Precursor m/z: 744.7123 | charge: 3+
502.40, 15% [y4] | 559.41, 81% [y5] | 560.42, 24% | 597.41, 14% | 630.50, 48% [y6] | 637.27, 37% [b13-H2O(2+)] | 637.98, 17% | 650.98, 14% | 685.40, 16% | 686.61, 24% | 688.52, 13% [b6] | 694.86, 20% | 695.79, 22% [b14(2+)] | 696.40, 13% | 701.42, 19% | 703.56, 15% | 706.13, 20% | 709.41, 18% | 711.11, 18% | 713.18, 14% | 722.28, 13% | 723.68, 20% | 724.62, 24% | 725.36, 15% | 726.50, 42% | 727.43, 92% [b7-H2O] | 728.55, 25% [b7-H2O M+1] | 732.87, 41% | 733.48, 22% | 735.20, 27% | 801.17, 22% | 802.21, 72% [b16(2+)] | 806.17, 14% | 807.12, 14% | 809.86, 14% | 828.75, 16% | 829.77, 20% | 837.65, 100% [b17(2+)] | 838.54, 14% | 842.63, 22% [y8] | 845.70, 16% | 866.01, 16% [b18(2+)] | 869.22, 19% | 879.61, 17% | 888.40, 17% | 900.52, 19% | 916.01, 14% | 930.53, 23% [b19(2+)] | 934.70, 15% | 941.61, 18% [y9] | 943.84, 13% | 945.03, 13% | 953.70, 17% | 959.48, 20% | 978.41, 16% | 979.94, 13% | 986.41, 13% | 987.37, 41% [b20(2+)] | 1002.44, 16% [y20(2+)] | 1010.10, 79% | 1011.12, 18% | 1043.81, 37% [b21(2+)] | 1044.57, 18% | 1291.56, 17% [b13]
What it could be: {"TQDDEVGDGTTTAVVIAGELLK": "probable"}
Mods: none | Chemical formula: C94H158N24O38 | Precursor error: -0.8 ppm | Explained intensity: 44% | Bond coverage: 10 of 21 | Order not shown by the fragments: T1-Q2, D3-V6, G7-A13, V15-I16

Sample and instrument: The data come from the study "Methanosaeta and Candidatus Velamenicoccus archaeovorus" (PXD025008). Experimental condition: run type: fraction series; organism: Methanosaeta and Candidatus Velamenicoccus archaeovorus (enrichment culture); material: cells; medium: methanogenic medium with limonene as carbon source; fraction: gel slice 01. enzyme=trypsin. Instrument: LTQ Orbitrap Velos, CID. Low-resolution MS/MS; allow 0.5 m/z on fragment masses.